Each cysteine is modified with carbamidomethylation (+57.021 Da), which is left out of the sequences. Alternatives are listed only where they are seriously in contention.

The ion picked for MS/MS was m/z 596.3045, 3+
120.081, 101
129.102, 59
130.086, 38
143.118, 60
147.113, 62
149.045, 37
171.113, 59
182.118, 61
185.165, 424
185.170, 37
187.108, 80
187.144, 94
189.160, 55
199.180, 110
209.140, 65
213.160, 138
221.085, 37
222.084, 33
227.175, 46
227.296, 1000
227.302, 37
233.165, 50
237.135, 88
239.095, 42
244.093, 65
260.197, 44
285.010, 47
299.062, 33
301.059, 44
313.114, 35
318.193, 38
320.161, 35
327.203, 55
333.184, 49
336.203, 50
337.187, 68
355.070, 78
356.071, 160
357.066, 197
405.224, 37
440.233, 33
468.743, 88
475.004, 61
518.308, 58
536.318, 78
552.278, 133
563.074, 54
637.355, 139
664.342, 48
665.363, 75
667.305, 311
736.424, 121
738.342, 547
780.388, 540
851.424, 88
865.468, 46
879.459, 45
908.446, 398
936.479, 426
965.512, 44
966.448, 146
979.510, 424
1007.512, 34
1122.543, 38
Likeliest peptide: HVVSLEDVGLADSQW[Trp->Kynurenin]K
Probability: 90%
Modifications: oxidation to kynurenine on W15
Elemental formula: C78H123N21O27
Bonds covered: 12 of 15
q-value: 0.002
Neutral mass: 1785.892 Da
Residues whose order the peaks leave open: H1-V2, S4-L5, S13-Q14
Fragment matches:
120.081, 101 = unassigned
129.102, 59 = y1-H2O
130.086, 38 = y1-NH3
143.118, 60 = internal-GL-CO
147.113, 62 = y1
149.045, 37 = unassigned
171.113, 59 = internal-GL
182.118, 61 = unassigned
185.165, 424 = unassigned
185.170, 37 = unassigned
187.108, 80 = internal-VS
187.144, 94 = unassigned
189.160, 55 = unassigned
199.180, 110 = unassigned
209.140, 65 = a2
213.160, 138 = unassigned
221.085, 37 = unassigned
222.084, 33 = unassigned
227.175, 46 = unassigned
227.296, 1000 = unassigned
227.302, 37 = unassigned
233.165, 50 = unassigned
237.135, 88 = b2
239.095, 42 = unassigned
244.093, 65 = unassigned
260.197, 44 = unassigned
285.010, 47 = unassigned
299.062, 33 = unassigned
301.059, 44 = unassigned
313.114, 35 = unassigned
318.193, 38 = b3-H2O
320.161, 35 = y2-NH3
327.203, 55 = unassigned
333.184, 49 = b6++
336.203, 50 = b3
337.187, 68 = y2
355.070, 78 = unassigned
356.071, 160 = unassigned
357.066, 197 = unassigned
405.224, 37 = b4-H2O
440.233, 33 = b8++
468.743, 88 = b9++
475.004, 61 = unassigned
518.308, 58 = b5-H2O
536.318, 78 = b5
552.278, 133 = y4
563.074, 54 = unassigned
637.355, 139 = unassigned
664.342, 48 = unassigned
665.363, 75 = b6
667.305, 311 = y5
736.424, 121 = unassigned
738.342, 547 = y6
780.388, 540 = b7
851.424, 88 = y7
865.468, 46 = unassigned
879.459, 45 = b8
908.446, 398 = y8
936.479, 426 = b9
965.512, 44 = unassigned
966.448, 146 = unassigned
979.510, 424 = unassigned
1007.512, 34 = y9
1122.543, 38 = y10

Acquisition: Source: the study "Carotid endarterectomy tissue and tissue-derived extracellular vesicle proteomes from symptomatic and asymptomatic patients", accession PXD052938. This sample is of Homo sapiens origin. Protease used: trypsin. Fragmentation was carried out by HCD, with Orbitrap Exploris 480 as the instrument.